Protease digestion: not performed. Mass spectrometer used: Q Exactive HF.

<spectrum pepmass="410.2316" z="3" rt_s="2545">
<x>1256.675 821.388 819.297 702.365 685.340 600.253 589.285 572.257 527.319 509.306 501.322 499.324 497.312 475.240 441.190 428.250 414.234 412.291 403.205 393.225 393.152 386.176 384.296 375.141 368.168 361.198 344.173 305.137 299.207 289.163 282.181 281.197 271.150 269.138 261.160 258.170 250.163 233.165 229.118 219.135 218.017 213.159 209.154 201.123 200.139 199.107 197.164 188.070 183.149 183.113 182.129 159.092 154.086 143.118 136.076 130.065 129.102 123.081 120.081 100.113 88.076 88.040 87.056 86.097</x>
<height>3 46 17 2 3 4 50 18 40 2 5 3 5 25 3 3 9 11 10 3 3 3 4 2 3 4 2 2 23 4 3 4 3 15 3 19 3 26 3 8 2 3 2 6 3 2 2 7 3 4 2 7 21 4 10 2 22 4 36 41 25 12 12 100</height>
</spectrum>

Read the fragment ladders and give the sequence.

At charge 3+, a precursor m/z of 410.2316 gives a neutral mass of 1227.673 Da.

Beginning at water plus a proton (19.018), read the y ions from the C-terminus:
y2 361.198: +342.180 = maybe R + W; order not shown
y3 475.240: +114.042 = N
y4 589.285: +114.045 = N
y5 702.365: +113.080 = L/I
Interval from the last y ion to the full peptide (MH+): 526.32 = an open gap

Reading from the N-terminal end, the b series starts at a proton (1.007):
b2 200.139: +199.132 = maybe A + K; order not shown
b3 299.207: +99.068 = V
b4 412.291: +113.084 = L/I
b5 527.319: +115.028 = D

Sequence with mass gaps: [199.132 Da]VLDLNN[342.180 Da]. Leu and Ile weigh the same, so both are written L.

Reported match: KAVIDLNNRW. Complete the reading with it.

199.132 = KA (calculated 199.132)
342.180 = RW (calculated 342.180)
Peptide mass: 1227.672 Da (calculated).

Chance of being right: 99%
Annotated peaks: 86.097: imm(L/I); 589.285: y4; 527.319: b5; 475.240: y3; 299.207: b3; 572.257: y4-NH3; 87.056: imm(N); 88.040: imm(D); 412.291: b4; 159.092: imm(W); 201.123: int ID-CO; 281.197: b3-H2O; 384.296: a4; 183.113: b2-NH3; 361.198: y2; 685.340: y5-NH3; 271.150: int NR; 200.139: b2; 213.159: int VI; 282.181: b3-NH3; 229.118: int ID; 499.324: a5; 702.365: y5; 509.306: b5-H2O; 182.129: b2-H2O; 344.173: y2-NH3